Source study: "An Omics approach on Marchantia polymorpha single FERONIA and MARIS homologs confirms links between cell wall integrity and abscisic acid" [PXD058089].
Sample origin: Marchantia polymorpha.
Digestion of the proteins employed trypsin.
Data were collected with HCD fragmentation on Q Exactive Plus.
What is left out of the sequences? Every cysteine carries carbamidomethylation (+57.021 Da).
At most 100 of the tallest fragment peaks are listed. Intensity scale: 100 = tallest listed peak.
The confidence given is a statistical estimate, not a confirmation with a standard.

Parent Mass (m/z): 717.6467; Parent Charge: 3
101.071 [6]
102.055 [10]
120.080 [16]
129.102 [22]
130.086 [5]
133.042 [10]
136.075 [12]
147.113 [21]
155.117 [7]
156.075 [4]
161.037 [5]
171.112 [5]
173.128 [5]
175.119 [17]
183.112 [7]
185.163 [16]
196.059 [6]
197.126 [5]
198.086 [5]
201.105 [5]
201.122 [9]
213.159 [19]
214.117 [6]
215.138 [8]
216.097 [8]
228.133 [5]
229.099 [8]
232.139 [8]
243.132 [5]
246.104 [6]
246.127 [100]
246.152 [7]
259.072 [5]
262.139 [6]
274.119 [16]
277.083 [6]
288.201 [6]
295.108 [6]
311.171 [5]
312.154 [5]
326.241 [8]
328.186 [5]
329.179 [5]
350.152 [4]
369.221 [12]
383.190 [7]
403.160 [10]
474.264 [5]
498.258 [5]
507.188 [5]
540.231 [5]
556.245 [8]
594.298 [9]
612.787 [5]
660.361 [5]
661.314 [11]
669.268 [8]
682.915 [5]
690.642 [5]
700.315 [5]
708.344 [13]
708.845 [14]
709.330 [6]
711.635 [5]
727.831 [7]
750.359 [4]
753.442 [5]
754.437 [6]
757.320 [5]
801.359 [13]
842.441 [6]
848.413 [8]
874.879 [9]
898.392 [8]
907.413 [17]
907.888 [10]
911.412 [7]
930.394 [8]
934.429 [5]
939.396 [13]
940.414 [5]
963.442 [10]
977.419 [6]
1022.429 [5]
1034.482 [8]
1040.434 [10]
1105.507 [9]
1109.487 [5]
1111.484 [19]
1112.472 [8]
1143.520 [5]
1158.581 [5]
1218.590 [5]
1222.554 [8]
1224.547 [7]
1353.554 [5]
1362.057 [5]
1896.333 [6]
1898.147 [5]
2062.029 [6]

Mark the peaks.
| m/z | ion |
|---|---|
| 102.055 | E immonium |
| 120.080 | F immonium |
| 129.102 | y(1)-H2O |
| 130.086 | y(1)-NH3 |
| 133.042 | a(1) |
| 136.075 | Y immonium |
| 147.113 | y(1) |
| 246.127 | a(2) |
| 262.139 | y(2) |
| 274.119 | b(2) |
| 403.160 | b(3) |
| 540.231 | y(4) |
| 556.245 | y(9)++ |
| 612.787 | y(10)++ |
| 669.268 | y(5) |
| 711.635 | precursor-H2O+++ |
| 727.831 | y(12)++ |
| 801.359 | y(13)++ |
| 874.879 | y(14)++ |
| 911.412 | y(7) |
| 930.394 | y(15)-H2O++ |
| 939.396 | y(15)++ |
| 1022.429 | b(8)-H2O |
| 1040.434 | b(8) |
| 1111.484 | b(9) |
| 1224.547 | y(10) |

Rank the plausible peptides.
CIEM(ox)FTEIAENKEDYDK
Probability correct: 0.99

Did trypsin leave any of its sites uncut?
1 (after K12).

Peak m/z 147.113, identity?
Identity of m/z 147.113: y(1) - the last residue (K), charge 1+.

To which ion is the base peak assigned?
Identity of m/z 246.127: a(2) - the first 2 residues (CI), charge 1+, minus CO.

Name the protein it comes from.
Histidine kinase/HSP90-like ATPase domain-containing protein (AXG93_4689s1050, A0A176WK91), residues 395 to 411.